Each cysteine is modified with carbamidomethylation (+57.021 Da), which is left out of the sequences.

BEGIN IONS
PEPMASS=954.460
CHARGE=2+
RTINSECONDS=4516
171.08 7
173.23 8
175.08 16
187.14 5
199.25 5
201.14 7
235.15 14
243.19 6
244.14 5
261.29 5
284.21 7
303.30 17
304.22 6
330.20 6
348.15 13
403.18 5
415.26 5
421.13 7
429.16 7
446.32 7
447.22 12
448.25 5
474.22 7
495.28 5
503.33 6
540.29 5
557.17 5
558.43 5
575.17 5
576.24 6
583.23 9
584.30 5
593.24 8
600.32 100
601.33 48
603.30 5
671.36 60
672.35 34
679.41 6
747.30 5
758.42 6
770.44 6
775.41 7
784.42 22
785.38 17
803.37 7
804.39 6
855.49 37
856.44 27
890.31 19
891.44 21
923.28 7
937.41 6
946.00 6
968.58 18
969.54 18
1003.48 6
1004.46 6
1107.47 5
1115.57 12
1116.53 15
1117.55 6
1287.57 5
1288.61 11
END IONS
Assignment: SLM[Oxidation]SGEGDFLALAPAEQR
How sure: 0.99
Alternatives: n/a
Modifications: oxidation on M3
Chemical formula: C81H130N22O29S
Calculated monoisotopic mass: 1906.9095 Da
Backbone bonds with an ion: 11 of 17
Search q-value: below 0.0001
Precursor neutral mass: 1906.905 Da
Interpreted peaks:
- 173.23: a2+
- 175.08: y1+
- 201.14: b2+
- 303.30: y2+
- 330.20: b3-H2O+
- 348.15: b3+
- 415.26: y3-NH3+
- 474.22: b5-H2O+
- 503.33: y4+
- 558.43: y10++
- 583.23: y5-NH3+
- 593.24: a6+
- 600.32: y5+
- 601.33: y5+ isotope
- 603.30: b6-H2O+
- 671.36: y6+
- 672.35: y6+ isotope
- 775.41: b8-H2O+
- 784.42: y7+
- 855.49: y8+
- 968.58: y9+
- 1115.57: y10+

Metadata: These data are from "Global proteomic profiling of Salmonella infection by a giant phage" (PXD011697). Peptides were generated by digestion with trypsin. For these measurements the instrument was Orbitrap Fusion Lumos. Fragment masses are of low resolution, good to about 0.5 m/z.